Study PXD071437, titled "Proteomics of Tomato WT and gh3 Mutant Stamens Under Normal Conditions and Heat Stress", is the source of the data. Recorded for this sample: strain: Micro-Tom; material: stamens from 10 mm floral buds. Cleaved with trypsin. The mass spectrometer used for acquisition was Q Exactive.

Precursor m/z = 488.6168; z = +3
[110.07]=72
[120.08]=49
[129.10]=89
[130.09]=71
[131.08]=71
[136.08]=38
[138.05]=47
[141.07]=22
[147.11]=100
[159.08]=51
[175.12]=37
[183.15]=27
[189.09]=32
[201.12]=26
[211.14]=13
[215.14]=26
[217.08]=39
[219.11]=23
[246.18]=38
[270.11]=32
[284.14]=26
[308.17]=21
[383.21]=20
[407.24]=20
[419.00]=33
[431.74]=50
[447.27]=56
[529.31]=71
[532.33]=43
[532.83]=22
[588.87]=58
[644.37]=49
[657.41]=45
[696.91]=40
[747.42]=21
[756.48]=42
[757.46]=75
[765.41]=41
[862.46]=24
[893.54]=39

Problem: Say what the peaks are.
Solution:
- 147.11: y1+
- 246.18: y2+
- 529.31: y4+
- 657.41: y5+
- 756.48: y6+
- 893.54: y7+
- 447.27: y7++
- 588.87: y10++
- 696.91: y12++
- 159.08: b2+
- 129.10: y1-H2O+
- 130.09: y1-NH3+
- 141.07: b2-H2O+
- 270.11: b3-H2O+
- 131.08: a2+
- 189.09: int(SE-CO)
- 217.08: int(SE)
- 284.14: int(PW)
- 308.17: int(GLH)
- 383.21: int(PWV)
- 110.07: H immonium

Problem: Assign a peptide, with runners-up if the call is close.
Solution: ASELGLHVKPWVK, probability 0.99